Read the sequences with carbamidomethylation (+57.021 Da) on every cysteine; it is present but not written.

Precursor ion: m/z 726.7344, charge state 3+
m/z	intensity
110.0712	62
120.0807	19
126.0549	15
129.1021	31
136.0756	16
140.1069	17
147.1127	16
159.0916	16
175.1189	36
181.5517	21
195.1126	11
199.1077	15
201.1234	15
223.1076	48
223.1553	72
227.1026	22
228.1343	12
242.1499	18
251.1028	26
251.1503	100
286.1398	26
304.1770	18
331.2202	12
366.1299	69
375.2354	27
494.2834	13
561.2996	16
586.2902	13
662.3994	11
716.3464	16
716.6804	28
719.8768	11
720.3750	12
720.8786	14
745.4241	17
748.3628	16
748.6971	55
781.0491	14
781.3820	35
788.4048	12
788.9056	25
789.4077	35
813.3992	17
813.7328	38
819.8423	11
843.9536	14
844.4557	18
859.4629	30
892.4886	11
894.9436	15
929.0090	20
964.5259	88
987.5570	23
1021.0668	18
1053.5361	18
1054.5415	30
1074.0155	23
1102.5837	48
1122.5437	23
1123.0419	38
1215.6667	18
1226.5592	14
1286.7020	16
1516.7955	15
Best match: HLAGLGLTEAIDKNK[+56.0262]ADLSR
Confidence in the match: very likely
Precursor error: +0.4 ppm
Bond coverage: 14 of 19
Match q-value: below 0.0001
Neutral mass: 2177.181 Da
Order taken from the database: G4-L5, G6-L7, T8-E9, A16-D17, L18-S19
What each peak is:
110.0712,imm. H
175.1189,y_1
201.1234,int LS
223.1553,a_2
228.1343,int GLG
242.1499,int LAG
251.1503,b_2
304.1770,b_3-H2O
375.2354,y_3
494.2834,y_8 2+
561.2996,y_5
662.3994,b_7
745.4241,y_6
843.9536,y_15 2+
844.4557,y_15 2+ isotope
859.4629,y_7
892.4886,b_9
929.0090,y_17 2+
964.5259,y_18 2+
987.5570,y_8
1021.0668,y_19 2+
1102.5837,y_9
1215.6667,y_10
1286.7020,y_11
1516.7955,y_13

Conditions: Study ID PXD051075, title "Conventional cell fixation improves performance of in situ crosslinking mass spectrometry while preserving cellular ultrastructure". The study covers Escherichia coli and Homo sapiens. The study tests whether pre-fixing cells with 4% formaldehyde, optionally followed by Triton X-100 permeabilization, preserves cell structure and improves in situ protein labeling and crosslinking for crosslinking mass spectrometry. These runs are monovalent NHS-ester labeling experiments in A549 lung carcinoma cells, comparing live cells with formaldehyde-fixed and fixed plus permeabilized cells, to measure the percent of the proteome labeled. Experimental condition: strain: A549; material: cells; treatment: no fixation; dose: 1 mM labeling reagent; time: 30 min labeling; medium: Ham's F-12K with 10% FBS. The protease used was trypsin. Run on Orbitrap Eclipse, fragmented with HCD.